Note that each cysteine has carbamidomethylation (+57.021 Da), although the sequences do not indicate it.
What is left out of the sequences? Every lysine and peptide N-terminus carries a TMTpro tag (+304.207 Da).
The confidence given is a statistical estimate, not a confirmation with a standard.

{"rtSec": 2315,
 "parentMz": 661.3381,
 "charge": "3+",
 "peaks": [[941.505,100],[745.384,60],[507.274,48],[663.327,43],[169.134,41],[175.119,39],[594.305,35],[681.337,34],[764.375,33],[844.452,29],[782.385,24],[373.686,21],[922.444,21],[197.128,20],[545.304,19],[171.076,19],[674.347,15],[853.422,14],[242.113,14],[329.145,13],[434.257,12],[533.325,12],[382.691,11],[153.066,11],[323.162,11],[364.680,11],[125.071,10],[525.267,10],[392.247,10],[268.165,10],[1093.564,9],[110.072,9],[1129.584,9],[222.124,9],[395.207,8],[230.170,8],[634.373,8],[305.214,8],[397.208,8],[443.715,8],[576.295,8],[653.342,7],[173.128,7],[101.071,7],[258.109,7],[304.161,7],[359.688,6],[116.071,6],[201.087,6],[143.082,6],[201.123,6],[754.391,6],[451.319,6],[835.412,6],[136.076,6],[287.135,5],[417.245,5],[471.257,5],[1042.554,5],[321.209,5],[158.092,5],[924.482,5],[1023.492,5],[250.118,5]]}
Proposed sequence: SDSSTASTPVAEQIER
Certainty: 0.99
Runners-up: nothing close
PTMs: only the fixed ones | Chemical formula: C75[13C]7H137N21[15N]2O33 | Mass error: +0.0 ppm | Cleavages seen: 15 of 15 | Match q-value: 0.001 | Organism: Homo sapiens | Precursor neutral mass: 1980.992 Da | Termini: one end was not made by the enzyme
Labelled peaks: 941.505 y(8), 745.384 y(6), 507.274 b(2), 663.327 b(4)-H2O, 169.134 internal PV-CO, 175.119 y(1), 594.305 b(3), 681.337 b(4), 764.375 b(5)-H2O, 844.452 y(7), 782.385 b(5), 922.444 b(7)-H2O, 197.128 internal PV, 545.304 y(4), 674.347 y(5), 853.422 b(6), 329.145 internal AEQ, 364.680 y(6)-NH3++, 525.267 internal PVAEQ, 392.247 b(1), 268.165 internal PVA, 1129.584 y(10), 305.214 tag ion, 397.208 internal PVAE, 576.295 b(3)-H2O, 653.342 a(4), 101.071 imm(Q), 258.109 internal EQ, 304.161 y(2), 201.087 internal AE, 754.391 a(5), 835.412 b(6)-H2O, 287.135 y(2)-NH3, 417.245 y(3), 471.257 y(8)++, 1042.554 y(9), 158.092 y(1)-NH3, 924.482 y(8)-NH3, 1023.492 b(8)-H2O

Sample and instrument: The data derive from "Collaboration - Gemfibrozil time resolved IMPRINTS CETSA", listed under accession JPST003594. organism=Homo sapiens. Conditions of this sample: strain: PC3; fraction: 17. The enzyme used for digestion was trypsin. Instrument: Q Exactive, HCD.